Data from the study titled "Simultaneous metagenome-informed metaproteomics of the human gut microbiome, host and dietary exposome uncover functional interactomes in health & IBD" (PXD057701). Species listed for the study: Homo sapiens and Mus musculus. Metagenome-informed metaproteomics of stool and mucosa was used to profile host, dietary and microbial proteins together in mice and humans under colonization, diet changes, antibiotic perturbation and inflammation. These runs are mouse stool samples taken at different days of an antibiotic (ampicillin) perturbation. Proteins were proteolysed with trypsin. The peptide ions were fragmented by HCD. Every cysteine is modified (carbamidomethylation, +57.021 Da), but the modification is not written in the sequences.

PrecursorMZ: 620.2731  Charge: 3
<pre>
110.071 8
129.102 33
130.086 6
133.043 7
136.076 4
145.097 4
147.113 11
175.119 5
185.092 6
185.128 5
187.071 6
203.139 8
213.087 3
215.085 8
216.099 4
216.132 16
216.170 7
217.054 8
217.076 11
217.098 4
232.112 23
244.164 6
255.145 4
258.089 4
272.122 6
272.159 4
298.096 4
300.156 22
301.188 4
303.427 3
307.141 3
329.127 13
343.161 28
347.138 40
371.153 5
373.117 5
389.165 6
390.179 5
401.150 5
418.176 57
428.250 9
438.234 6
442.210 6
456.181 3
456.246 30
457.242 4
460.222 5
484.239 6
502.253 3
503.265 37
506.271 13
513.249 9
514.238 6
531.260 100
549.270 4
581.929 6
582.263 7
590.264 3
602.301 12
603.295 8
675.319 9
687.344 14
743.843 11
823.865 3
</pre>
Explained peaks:
m/z 147.11: y1
m/z 307.14: y2
m/z 590.26: y9^2
m/z 675.32: y11^2
m/z 743.84: y12^2
m/z 823.87: y13^2
m/z 581.93: y14^3
m/z 213.09: b2
m/z 373.12: b3
m/z 129.10: y1-H2O
m/z 130.09: y1-NH3
m/z 390.18: y3-H2O
m/z 185.09: a2
m/z 110.07: imm(H)
m/z 133.04: imm(C(cam))
m/z 582.26: y14^3+i
Matches:
  DPCHGITCRPQETCK, 0.90
Backbone bonds with an ion: 7 of 14
Source protein: Mucin-2 (Fcgbp, E9Q9C6)
Location: 1223-1237
Observed mass: 1857.797 Da
Order not shown by the fragments: G5-I6, T7-T13